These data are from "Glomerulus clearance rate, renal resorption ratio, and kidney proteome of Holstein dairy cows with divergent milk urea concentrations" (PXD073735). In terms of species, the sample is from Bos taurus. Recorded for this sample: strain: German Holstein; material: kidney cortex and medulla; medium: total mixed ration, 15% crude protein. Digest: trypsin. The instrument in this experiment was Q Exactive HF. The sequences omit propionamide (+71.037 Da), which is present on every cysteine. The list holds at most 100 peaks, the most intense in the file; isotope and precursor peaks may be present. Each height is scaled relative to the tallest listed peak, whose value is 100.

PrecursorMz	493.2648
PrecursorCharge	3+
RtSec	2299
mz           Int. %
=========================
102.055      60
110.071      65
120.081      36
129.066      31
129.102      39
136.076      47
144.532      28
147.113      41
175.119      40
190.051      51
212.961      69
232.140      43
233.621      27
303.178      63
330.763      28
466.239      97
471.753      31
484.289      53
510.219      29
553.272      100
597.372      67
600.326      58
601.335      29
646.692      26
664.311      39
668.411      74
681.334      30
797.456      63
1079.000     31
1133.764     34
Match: VRDLLAEQSYAGR [secure]
Modified residues: none
Molecular formula: C63H104N20O21
Calculated monoisotopic mass: 1476.7685 Da
Matched intensity: 61%
Bonds covered: 9 of 12
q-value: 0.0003
Species: Bos taurus
Precursor neutral mass: 1476.773 Da
Matched peaks: 175.119 y1, 232.140 y2, 303.178 y3, 466.239 y4, 233.621 y4++, 553.272 y5, 681.334 y6, 484.289 b4, 597.372 b5, 668.411 b6, 797.456 b7, 664.311 y6-NH3, 120.081 b2-NH3++, 129.066 internal-AG, 102.055 Imm-E, 136.076 Imm-Y